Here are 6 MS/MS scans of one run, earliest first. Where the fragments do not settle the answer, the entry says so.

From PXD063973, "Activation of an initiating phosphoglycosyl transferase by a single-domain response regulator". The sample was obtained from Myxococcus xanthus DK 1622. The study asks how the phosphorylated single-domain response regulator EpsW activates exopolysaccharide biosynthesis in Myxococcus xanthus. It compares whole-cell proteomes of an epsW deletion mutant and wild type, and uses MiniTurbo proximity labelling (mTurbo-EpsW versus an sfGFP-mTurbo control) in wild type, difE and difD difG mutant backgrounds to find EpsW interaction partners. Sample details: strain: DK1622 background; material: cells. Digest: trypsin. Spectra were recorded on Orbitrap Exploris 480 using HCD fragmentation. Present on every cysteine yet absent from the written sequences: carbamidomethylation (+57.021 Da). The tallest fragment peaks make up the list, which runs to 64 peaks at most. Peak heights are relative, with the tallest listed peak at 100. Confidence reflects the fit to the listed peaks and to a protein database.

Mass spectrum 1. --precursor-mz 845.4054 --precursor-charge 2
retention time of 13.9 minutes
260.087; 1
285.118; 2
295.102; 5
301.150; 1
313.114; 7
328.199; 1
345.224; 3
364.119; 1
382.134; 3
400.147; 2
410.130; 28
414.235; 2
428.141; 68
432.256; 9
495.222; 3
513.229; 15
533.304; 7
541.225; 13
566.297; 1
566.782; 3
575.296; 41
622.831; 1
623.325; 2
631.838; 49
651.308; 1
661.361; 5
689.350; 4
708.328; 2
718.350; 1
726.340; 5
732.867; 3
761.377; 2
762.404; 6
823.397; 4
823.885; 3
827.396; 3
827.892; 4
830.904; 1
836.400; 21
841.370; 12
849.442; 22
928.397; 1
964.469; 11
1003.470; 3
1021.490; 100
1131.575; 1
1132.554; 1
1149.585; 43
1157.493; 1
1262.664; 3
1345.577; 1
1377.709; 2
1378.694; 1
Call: AN[Ammonia-loss]GSDIKGDSTQTSLGR (favoured, 75%); else none of these (outside chance, 25%)
Ions assigned:
m/z 345.224: y3+
m/z 432.256: y4+
m/z 533.304: y5+
m/z 661.361: y6+
m/z 762.404: y7+
m/z 849.442: y8+
m/z 964.469: y9+
m/z 1021.490: y10+
m/z 1149.585: y11+
m/z 575.296: y11++
m/z 1262.664: y12+
m/z 631.838: y12++
m/z 689.350: y13++
m/z 732.867: y14++
m/z 761.377: y15++
m/z 313.114: b4+
m/z 428.141: b5+
m/z 541.225: b6+
m/z 726.340: b8+
m/z 841.370: b9+
m/z 928.397: b10+
m/z 1345.577: b14+
m/z 328.199: y3-NH3+
m/z 1003.470: y10-H2O+
m/z 1131.575: y11-H2O+
m/z 1132.554: y11-NH3+
m/z 566.782: y11-NH3++
m/z 622.831: y12-H2O++
m/z 623.325: y12-NH3++
m/z 295.102: b4-H2O+
m/z 410.130: b5-H2O+
m/z 651.308: b7-H2O+
m/z 708.328: b8-H2O+
m/z 285.118: a4+
m/z 400.147: a5+
m/z 513.229: a6+
m/z 836.400: p-H2O++
m/z 260.087: int GSD
m/z 301.150: int KGD
m/z 414.235: int DIKG

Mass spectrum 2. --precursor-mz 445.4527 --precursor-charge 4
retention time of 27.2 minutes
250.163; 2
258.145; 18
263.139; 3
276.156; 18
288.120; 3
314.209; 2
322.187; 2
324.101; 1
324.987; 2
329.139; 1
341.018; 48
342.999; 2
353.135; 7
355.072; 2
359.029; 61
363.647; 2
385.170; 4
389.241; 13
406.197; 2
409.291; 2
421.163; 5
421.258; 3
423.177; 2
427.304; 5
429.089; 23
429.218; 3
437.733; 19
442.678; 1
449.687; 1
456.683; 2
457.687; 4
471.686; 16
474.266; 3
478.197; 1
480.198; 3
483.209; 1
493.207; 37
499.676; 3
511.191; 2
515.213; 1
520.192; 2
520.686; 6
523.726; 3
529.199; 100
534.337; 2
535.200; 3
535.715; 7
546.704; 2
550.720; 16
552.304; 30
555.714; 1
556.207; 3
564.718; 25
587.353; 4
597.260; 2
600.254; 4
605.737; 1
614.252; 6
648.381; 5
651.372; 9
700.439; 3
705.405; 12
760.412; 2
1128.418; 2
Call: SEALNAFGNDAVYIEK and a calcium ion in place of two protons (+37.947 Da), position not fixed by the fragments (uncertain, 40%); else none of these (uncertain, 60%)
Ions assigned:
m/z 276.156: y2+
m/z 389.241: y3+
m/z 552.304: y4+
m/z 651.372: y5+
m/z 523.726: y9++
m/z 597.260: y10++
m/z 288.120: b3+
m/z 1128.418: b11+
m/z 258.145: y2-H2O+
m/z 515.213: y9-NH3++

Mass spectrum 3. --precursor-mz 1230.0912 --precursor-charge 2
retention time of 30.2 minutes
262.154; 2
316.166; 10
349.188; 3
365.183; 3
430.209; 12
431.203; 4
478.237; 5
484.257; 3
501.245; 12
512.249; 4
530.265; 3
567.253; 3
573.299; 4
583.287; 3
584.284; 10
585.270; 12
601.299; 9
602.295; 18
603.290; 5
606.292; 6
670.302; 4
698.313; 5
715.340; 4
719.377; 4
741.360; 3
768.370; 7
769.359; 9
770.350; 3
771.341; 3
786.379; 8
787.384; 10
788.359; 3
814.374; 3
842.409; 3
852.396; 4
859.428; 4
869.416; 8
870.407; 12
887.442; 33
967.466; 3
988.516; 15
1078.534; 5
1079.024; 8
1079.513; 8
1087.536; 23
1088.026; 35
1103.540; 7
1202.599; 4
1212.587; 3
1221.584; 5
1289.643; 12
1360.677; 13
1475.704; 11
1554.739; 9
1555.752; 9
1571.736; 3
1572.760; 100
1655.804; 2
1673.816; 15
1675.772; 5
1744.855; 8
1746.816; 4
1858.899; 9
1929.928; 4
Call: EGVPFANATPN[Deamidated]ASVDTPALQEMAK (secure, 99%)
Mods: deamidation on N11
Order not shown by the fragments: E1-V3, P4-F5, T16-A18, M22-K24
Ions assigned:
m/z 349.188: y3+
m/z 478.237: y4+
m/z 606.292: y5+
m/z 719.377: y6+
m/z 988.516: y9+
m/z 1103.540: y10+
m/z 1202.599: y11+
m/z 1289.643: y12+
m/z 1360.677: y13+
m/z 1475.704: y14+
m/z 1572.760: y15+
m/z 1673.816: y16+
m/z 1744.855: y17+
m/z 1858.899: y18+
m/z 1929.928: y19+
m/z 1087.536: y21++
m/z 530.265: b5+
m/z 601.299: b6+
m/z 715.340: b7+
m/z 786.379: b8+
m/z 887.442: b9+
m/z 1554.739: y15-H2O+
m/z 1555.752: y15-NH3+
m/z 1655.804: y16-H2O+
m/z 1078.534: y21-H2O++
m/z 1079.024: y21-NH3++
m/z 365.183: b4-H2O+
m/z 512.249: b5-H2O+
m/z 583.287: b6-H2O+
m/z 698.313: b7-NH3+
m/z 768.370: b8-H2O+
m/z 769.359: b8-NH3+
m/z 869.416: b9-H2O+
m/z 870.407: b9-NH3+
m/z 967.466: b10-NH3+
m/z 859.428: a9+
m/z 1221.584: p-NH3++
m/z 316.166: int PFA
m/z 430.209: int PFAN
m/z 501.245: int PFANA
m/z 602.295: int PFANAT

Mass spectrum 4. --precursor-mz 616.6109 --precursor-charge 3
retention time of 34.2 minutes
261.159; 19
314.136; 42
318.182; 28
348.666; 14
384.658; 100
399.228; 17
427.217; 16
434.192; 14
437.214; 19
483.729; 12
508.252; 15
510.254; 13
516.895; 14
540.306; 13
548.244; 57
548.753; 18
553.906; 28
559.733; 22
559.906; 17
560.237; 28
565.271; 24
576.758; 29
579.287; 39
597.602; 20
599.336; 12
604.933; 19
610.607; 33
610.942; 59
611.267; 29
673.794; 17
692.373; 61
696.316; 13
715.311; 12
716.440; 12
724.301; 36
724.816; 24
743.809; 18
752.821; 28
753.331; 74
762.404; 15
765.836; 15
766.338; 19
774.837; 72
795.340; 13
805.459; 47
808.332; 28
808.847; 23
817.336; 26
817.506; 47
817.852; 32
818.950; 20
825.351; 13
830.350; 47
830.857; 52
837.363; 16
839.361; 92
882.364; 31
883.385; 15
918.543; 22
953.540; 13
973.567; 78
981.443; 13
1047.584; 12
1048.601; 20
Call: GLETTLDVVEGMQFDR + a calcium ion in place of two protons (+37.947 Da) (site open) (probable, 90%)
Ions assigned:
m/z 437.214: y3+
m/z 565.271: y4+
m/z 696.316: y5+
m/z 348.666: y5++
m/z 753.331: y6+
m/z 882.364: y7+
m/z 981.443: y8+
m/z 673.794: y11++
m/z 724.301: y12++
m/z 774.837: y13++
m/z 516.895: y13+++
m/z 839.361: y14++
m/z 559.906: y14+++
m/z 597.602: y15+++
m/z 548.244: y4-NH3+
m/z 715.311: y12-H2O++
m/z 765.836: y13-H2O++
m/z 766.338: y13-NH3++
m/z 830.350: y14-H2O++
m/z 830.857: y14-NH3++
m/z 610.607: p-H2O+++
m/z 610.942: p-NH3+++
m/z 560.237: y14+++ isotope

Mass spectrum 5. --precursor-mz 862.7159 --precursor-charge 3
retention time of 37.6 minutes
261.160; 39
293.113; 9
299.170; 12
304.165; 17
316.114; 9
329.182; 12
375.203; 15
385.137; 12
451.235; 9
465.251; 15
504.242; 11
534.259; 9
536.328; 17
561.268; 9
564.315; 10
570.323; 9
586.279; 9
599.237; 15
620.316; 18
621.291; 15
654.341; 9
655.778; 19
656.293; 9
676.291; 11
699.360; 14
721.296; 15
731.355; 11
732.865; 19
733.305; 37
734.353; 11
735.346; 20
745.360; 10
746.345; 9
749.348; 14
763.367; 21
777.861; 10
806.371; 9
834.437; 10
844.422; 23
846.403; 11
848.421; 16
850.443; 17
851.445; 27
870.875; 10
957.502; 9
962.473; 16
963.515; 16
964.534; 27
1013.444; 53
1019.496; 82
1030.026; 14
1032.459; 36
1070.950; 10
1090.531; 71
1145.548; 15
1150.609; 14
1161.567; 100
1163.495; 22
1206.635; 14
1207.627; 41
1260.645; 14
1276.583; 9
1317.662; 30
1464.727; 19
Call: LFNADPDTDAVIMIGEIGGDAEER, carrying a calcium ion in place of two protons (+37.947 Da) at an undetermined site (probable, 90%)
Ions assigned:
m/z 304.165: y2+
m/z 504.242: y4+
m/z 676.291: y6+
m/z 733.305: y7+
m/z 846.403: y8+
m/z 1032.459: y10+
m/z 1145.548: y11+
m/z 1276.583: y12+
m/z 1013.444: y19++
m/z 1070.950: y20++
m/z 1163.495: y22++
m/z 261.160: b2+
m/z 375.203: b3+
m/z 561.268: b5+
m/z 316.114: int DAE

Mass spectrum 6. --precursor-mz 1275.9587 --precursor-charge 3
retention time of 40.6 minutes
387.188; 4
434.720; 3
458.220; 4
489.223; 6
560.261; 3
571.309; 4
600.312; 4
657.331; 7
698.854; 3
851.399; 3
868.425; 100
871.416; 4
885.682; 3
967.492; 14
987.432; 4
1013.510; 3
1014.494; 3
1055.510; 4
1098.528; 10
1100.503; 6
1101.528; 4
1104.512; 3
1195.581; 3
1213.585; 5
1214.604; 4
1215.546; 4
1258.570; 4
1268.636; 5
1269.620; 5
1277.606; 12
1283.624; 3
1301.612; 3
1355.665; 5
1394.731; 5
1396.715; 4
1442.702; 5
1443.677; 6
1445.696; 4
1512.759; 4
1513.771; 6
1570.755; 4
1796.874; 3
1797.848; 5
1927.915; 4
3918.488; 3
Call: LSDALAN[Deamidated]GDEILSLVAGSAVNQDGASSGLMVPNGPAQER isolated at M+1 (probable, 90%)
Mods: deamidation on N7
Order not shown by the fragments: L1-A4, L5-A6, N7-E10, S13-V15, A16-V20, N21-D23, G28-L29, P32-N33, P35-R39
Ions assigned:
m/z 600.312: y5+
m/z 657.331: y6+
m/z 868.425: y8+
m/z 434.720: y8++
m/z 967.492: y9+
m/z 1098.528: y10+
m/z 1268.636: y12+
m/z 1355.665: y13+
m/z 1442.702: y14+
m/z 1513.771: y15+
m/z 1570.755: y16+
m/z 1927.915: y19+
m/z 387.188: b4+
m/z 571.309: b6+
m/z 987.432: b10+
m/z 1100.503: b11+
m/z 1213.585: b12+
m/z 1512.759: b15+
m/z 851.399: y8-NH3+
m/z 1195.581: b12-H2O+
m/z 1283.624: b13-NH3+
m/z 1269.620: p-H2O+++